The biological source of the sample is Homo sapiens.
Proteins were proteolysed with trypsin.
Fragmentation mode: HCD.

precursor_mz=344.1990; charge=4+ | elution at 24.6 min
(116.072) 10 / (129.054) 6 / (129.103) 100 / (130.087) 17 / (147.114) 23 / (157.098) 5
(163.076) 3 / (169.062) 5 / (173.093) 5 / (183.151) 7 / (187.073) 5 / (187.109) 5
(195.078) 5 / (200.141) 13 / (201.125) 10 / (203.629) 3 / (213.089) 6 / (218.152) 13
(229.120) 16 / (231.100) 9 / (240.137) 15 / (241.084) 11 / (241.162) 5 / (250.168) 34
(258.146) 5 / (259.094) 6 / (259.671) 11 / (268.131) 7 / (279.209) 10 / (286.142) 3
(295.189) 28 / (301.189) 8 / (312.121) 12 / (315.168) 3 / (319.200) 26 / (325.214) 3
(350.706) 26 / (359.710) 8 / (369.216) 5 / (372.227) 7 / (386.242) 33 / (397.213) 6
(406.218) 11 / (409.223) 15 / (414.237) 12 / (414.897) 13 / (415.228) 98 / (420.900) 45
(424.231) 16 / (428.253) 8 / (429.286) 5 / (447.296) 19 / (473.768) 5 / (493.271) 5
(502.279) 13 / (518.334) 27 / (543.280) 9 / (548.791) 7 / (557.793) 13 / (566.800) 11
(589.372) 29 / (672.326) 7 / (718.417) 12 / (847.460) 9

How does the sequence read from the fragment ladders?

For the precursor at m/z 344.1990 in charge state 4+, the neutral mass is 1372.767 Da.

y series, C-terminal residue first, counted from water plus a proton (19.018):
y1 147.114: +128.096 = K
y2 218.152: +71.038 = A
y3 319.200: +101.048 = T
y4 447.296: +128.096 = K
y5 518.334: +71.038 = A
y6 589.372: +71.038 = A
y7 718.417: +129.045 = E
y8 847.460: +129.043 = E
Delta mass, final y ion to intact peptide (MH+): 526.31 = an unassigned stretch

These steps get as far as <526.31>EEAAKTAK, leaving the gaps open.

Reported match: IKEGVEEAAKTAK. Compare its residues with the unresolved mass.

526.31 = IKEGV (calculated 526.311)
The whole peptide comes to 1372.756 Da, against 1372.767 measured.

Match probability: 99%
Marked peaks: 129.103 -> y1-H2O, 130.087 -> y1-NH3, 147.114 -> y1, 157.098 -> internal-GV, 169.062 -> internal-EG-H2O, 173.093 -> internal-TA, 187.073 -> internal-EG, 200.141 -> y2-H2O, 201.125 -> y2-NH3, 218.152 -> y2, 229.120 -> internal-VE, 231.100 -> internal-EE-CO, 240.137 -> internal-KE-H2O, 241.084 -> internal-EE-H2O, 258.146 -> internal-KE, 259.094 -> internal-EE, 259.671 -> y5^2, 268.131 -> internal-EGV-H2O, 286.142 -> internal-EGV, 295.189 -> y6^2, 301.189 -> y3-H2O, 315.168 -> internal-KEG, 319.200 -> y3, 350.706 -> y7-H2O^2, 359.710 -> y7^2, 372.227 -> internal-AAKT, 414.237 -> internal-KEGV, 415.228 -> y8-H2O^2, 420.900 -> y12^3, 424.231 -> y8^2, 428.253 -> b4, 429.286 -> y4-H2O, 447.296 -> y4, 473.768 -> y9^2, 493.271 -> y10-H2O^2, 502.279 -> y10^2, 518.334 -> y5, 557.793 -> y11-H2O^2, 566.800 -> y11^2, 589.372 -> y6, 718.417 -> y7, 847.460 -> y8